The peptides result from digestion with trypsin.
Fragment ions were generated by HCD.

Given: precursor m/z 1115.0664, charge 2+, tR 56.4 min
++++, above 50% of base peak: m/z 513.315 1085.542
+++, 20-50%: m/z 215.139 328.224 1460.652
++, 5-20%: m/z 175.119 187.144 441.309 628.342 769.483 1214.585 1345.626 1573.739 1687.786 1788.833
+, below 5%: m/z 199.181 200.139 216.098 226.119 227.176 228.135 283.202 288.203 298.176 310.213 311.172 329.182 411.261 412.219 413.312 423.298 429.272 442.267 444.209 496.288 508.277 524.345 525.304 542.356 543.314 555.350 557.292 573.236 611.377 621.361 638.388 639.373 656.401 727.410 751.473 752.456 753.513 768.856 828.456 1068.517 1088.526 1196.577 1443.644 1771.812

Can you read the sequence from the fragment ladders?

The uncharged mass of the precursor at m/z 1115.0664 (2+) is 2228.118 Da.

y series (read from the C-terminus; start 19.018, water plus a proton):
y1 175.119: +156.101 = R
y2 288.203: +113.084 = L/I
y4 513.315: +225.112 = possibly P + Q (order not shown)
y5 628.342: +115.027 = D
y6 727.410: +99.068 = V
y7 828.456: +101.046 = T
y9 1085.542: +257.086 = possibly C(+57.02) + P, or E + Q (order not shown)
y10 1214.585: +129.043 = E
y11 1345.626: +131.041 = M
y12 1460.652: +115.026 = D
y13 1573.739: +113.087 = L/I
y14 1687.786: +114.047 = N
y15 1788.833: +101.047 = T
Last y ion to whole peptide (MH+): 440.29 = a gap, not read here

Start at 1.007 (a proton) and follow the b series from the N-terminus:
b2 215.139: +214.132 = possibly L/I + T (order not shown)
b3 328.224: +113.085 = L/I
b4 441.309: +113.085 = L/I
b5 542.356: +101.047 = T
b6 656.401: +114.045 = N
b7 769.483: +113.082 = L/I

So far the sequence reads (214.132 Da)LLTNLDME(257.086 Da)TVD(225.112 Da)LR, with masses in place of the unread parts. I and L are not distinguished.

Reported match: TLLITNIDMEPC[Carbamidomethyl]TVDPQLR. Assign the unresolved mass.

TL accounts for the 214.132 gap (calc. 214.132).
PC[Carbamidomethyl] accounts for the 257.086 gap (calc. 257.083).
PQ accounts for the 225.112 gap (calc. 225.111).
Whole peptide: calculated 2228.118 Da, measured 2228.118.

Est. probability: 99%
Peak annotations: y1 175.12; a2 187.14; internal-LL-28 199.18; internal-NI-28 200.14; b2 215.14; internal-TN 216.10; internal-PQ 226.12; internal-LL 227.18; internal-NI 228.14; y2 288.20; b3-18 310.21; internal-ITN-18 311.17; b3 328.22; internal-ITN 329.18; a4 413.31; b4-18 423.30; b4 441.31; internal-LITN 442.27; internal-TNID 444.21; y4-17 496.29; y4 513.32; b5-18 524.35; b5 542.36; internal-PC[Carbamidomethyl]TVD 573.24; y5 628.34; b6-18 638.39; b6-17 639.37; b6 656.40; y6 727.41; b7-18 751.47; b7-17 752.46; b7 769.48; y7 828.46; y9-17 1068.52; y9 1085.54; y10-18 1196.58; y10 1214.59; y11 1345.63; y12 1460.65; y13 1573.74; y14 1687.79; y15-17 1771.81; y15 1788.83